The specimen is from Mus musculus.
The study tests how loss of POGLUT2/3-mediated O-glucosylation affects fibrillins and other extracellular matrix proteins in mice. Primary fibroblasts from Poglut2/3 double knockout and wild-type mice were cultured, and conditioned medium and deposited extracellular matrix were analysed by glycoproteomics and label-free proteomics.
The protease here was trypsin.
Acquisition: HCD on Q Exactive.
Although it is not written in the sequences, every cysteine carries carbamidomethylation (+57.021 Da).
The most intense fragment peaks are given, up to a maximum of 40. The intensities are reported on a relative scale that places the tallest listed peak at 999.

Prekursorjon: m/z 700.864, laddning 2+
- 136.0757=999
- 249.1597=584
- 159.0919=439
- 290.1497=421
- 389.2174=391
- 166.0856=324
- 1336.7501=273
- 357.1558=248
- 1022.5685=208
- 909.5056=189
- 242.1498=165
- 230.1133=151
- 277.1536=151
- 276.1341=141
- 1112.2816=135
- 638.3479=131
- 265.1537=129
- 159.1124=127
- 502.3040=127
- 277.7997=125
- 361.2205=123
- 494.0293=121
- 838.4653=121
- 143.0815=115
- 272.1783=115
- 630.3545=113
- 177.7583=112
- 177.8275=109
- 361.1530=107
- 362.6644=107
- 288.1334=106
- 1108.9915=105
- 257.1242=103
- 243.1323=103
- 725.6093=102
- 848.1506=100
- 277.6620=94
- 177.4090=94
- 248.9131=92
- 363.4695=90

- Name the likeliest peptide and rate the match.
  AAFVIQQSGFSVF
Confidence in the match: secure

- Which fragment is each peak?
  166.0856 → y1
265.1537 → y2
143.0815 → b2
290.1497 → b3
389.2174 → b4
502.3040 → b5
630.3545 → b6
361.2205 → a4

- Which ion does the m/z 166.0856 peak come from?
  m/z 166.0856 is due to y1, that is, the last residue (F), charge 1+.

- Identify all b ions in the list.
  b2, b3, b4, b5 and b6.

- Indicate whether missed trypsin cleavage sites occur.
  None present.

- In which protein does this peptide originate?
  Collagen alpha-1(XII) chain (Col12a1, Q60847), residues 2446 to 2458.